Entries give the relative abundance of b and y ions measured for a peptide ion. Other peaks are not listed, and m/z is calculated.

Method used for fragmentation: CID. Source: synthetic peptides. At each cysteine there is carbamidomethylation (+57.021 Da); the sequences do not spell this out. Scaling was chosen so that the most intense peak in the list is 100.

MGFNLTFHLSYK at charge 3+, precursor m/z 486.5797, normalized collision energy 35
189.0692 | 2 (b2)
324.1792 | 1 (y5++)
336.1376 | 1 (b3)
397.2082 | 1 (y3)
397.7134 | 1 (y6++)
448.2372 | 4 (y7++)
474.7234 | 3 (b8++)
504.7793 | 3 (y8++)
510.2922 | 1 (y4)
561.8007 | 8 (y9++)
635.3350 | 13 (y10++)
647.3511 | 2 (y5)
664.3123 | 100 (b6)
794.4196 | 2 (y6)
895.4672 | 2 (y7)

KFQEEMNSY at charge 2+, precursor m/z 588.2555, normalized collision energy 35
182.0812 | 19 (y1)
269.1132 | 26 (y2)
276.1707 | 2 (b2)
383.1561 | 26 (y3)
404.2292 | 21 (b3)
454.2025 | 5 (b7++)
497.7186 | 100 (b8++)
514.1966 | 19 (y4)
533.2719 | 17 (b4)
643.2392 | 14 (y5)
662.3144 | 31 (b5)
772.2818 | 21 (y6)
793.3549 | 55 (b6)
907.3978 | 43 (b7)
994.4299 | 64 (b8)
1047.4088 | 2 (y8)

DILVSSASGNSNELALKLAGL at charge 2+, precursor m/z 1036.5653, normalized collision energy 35
342.2024 | 6 (b3)
373.2445 | 6 (y4)
441.2708 | 6 (b4)
501.3395 | 39 (y5)
528.3028 | 4 (b5)
614.4236 | 19 (y6)
615.3348 | 9 (b6)
650.3670 | 4 (y13++)
685.4607 | 19 (y7)
686.3719 | 15 (b7)
729.4016 | 3 (y15++)
772.9175 | 3 (y16++)
773.4039 | 8 (b8)
798.5447 | 13 (y8)
816.4336 | 6 (y17++)
830.4254 | 4 (b9)
850.4467 | 9 (b17++)
865.9678 | 5 (y18++)
906.9887 | 24 (b18++)
922.5098 | 12 (y19++)
927.5873 | 10 (y9)
942.5073 | 100 (b19++)
944.4683 | 10 (b10)
971.0180 | 38 (b20++)
979.0519 | 9 (y20++)
1041.6302 | 2 (y10)
1128.6624 | 13 (y11)
1145.5433 | 2 (b12)
1242.7052 | 6 (y12)
1274.5859 | 8 (b13)
1299.7267 | 17 (y13)
1386.7587 | 21 (y14)
1387.6699 | 30 (b14)
1457.7958 | 7 (y15)
1458.7070 | 17 (b15)
1544.8279 | 7 (y16)
1571.7911 | 28 (b16)
1631.8599 | 10 (y17)
1699.8861 | 8 (b17)
1730.9283 | 2 (y18)
1812.9702 | 2 (b18)

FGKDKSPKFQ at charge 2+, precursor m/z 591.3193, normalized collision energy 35
205.0972 | 2 (b2)
294.1448 | 34 (y2)
332.1767 | 3 (b6++)
333.1921 | 16 (b3)
380.7030 | 3 (b7++)
422.2398 | 11 (y3)
425.2269 | 1 (y7++)
444.7505 | 19 (b8++)
448.2191 | 49 (b4)
489.2744 | 44 (y8++)
517.7851 | 42 (y9++)
518.2847 | 100 (b9++)
519.2925 | 68 (y4)
576.3140 | 42 (b5)
606.3246 | 38 (y5)
663.3461 | 33 (b6)
734.4196 | 40 (y6)
760.3988 | 3 (b7)
849.4465 | 53 (y7)
888.4938 | 44 (b8)
977.5414 | 11 (y8)
1034.5629 | 10 (y9)
1035.5621 | 24 (b9)

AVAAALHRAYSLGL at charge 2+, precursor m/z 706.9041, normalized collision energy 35
242.1499 | 4 (b3)
302.2074 | 3 (y3)
313.1870 | 6 (b4)
384.2242 | 9 (b5)
389.2395 | 8 (y4)
390.2242 | 1 (y7++)
395.7378 | 5 (b8++)
431.2563 | 16 (b9++)
458.7536 | 3 (y8++)
497.3082 | 10 (b6)
512.7880 | 29 (b10++)
515.2957 | 3 (y9++)
550.8142 | 6 (y10++)
552.3028 | 9 (y5)
556.3040 | 47 (b11++)
586.3328 | 16 (y11++)
612.8460 | 44 (b12++)
621.8513 | 39 (y12++)
623.3399 | 21 (y6)
634.3671 | 22 (b7)
641.3568 | 100 (b13++)
671.3855 | 9 (y13++)
779.4410 | 31 (y7)
790.4683 | 15 (b8)
861.5054 | 22 (b9)
916.4999 | 61 (y8)
1024.5687 | 36 (b10)
1029.5840 | 25 (y9)
1100.6211 | 17 (y10)
1111.6007 | 3 (b11)
1171.6582 | 6 (y11)
1242.6953 | 4 (y12)